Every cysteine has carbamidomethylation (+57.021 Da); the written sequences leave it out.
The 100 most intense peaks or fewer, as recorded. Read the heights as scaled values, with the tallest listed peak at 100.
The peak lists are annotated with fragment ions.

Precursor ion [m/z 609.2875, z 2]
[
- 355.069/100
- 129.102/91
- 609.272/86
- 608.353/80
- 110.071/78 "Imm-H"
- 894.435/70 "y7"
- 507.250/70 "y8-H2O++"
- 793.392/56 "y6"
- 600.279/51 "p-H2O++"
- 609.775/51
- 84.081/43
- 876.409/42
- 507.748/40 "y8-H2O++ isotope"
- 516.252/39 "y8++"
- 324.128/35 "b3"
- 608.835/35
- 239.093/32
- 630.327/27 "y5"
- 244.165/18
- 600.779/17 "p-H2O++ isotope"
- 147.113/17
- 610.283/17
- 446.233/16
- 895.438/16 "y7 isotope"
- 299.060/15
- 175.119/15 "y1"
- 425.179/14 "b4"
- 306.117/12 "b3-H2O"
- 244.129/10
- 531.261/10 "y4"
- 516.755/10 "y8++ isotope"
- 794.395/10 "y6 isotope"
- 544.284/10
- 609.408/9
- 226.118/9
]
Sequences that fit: {"DAHTYVNNQR": "secure"}
Modified residues: none
Explained intensity: 46%
Bonds covered: 6 of 9
Observed mass: 1216.560 Da

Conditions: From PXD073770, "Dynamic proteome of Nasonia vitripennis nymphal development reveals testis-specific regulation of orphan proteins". Species: Nasonia vitripennis. Digestion: trypsin. MS/MS acquired on Q Exactive HF.